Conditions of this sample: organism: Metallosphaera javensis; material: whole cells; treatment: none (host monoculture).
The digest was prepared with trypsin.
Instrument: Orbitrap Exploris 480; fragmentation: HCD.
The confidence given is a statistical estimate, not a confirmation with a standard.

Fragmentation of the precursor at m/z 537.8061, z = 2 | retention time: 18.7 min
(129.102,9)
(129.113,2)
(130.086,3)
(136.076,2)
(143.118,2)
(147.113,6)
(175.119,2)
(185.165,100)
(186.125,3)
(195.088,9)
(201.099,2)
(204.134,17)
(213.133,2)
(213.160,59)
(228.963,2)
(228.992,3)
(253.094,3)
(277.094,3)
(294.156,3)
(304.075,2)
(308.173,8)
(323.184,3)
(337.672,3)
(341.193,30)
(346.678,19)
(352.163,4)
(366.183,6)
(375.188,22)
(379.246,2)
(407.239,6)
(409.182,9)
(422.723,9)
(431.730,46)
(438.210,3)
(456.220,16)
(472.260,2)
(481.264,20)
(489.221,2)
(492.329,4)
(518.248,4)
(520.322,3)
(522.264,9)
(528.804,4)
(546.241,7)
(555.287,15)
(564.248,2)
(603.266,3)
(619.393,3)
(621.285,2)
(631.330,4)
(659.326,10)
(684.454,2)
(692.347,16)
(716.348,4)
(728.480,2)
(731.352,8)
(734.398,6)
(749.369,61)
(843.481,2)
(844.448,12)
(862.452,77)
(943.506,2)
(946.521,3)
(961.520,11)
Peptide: IVIGHVDHGK
Assignment confidence: secure
Modifications: none; Elemental formula: C48H79N15O13; Error: -0.5 ppm; Explained intensity: 89%; Cleavages seen: 9 of 9; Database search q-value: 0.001; Cleavage: one end was not made by the enzyme; Residues the ladder does not order: none
Peaks accounted for: 129.10 y1-H2O, 130.09 y1-NH3, 147.11 y1, 185.17 a2, 186.13 y2-H2O, 195.09 int GH, 204.13 y2, 213.16 b2, 253.09 int DH, 294.16 int GHV, 308.17 int IGH, 323.18 y3-H2O, 337.67 y6-H2O^2, 341.19 y3, 346.68 y6^2, 352.16 int HVD, 366.18 y7-H2O^2, 375.19 y7^2, 407.24 int VIGH, 409.18 int GHVD, 422.72 y8-H2O^2, 431.73 y8^2, 438.21 y4-H2O, 456.22 y4, 472.26 y9-H2O^2, 481.26 y9^2, 489.22 int HVDH, 492.33 a5, 520.32 b5, 528.80 precursor-H2O^2, 555.29 y5, 619.39 b6, 692.35 y6, 731.35 y7-H2O, 749.37 y7, 844.45 y8-H2O, 862.45 y8, 943.51 y9-H2O, 961.52 y9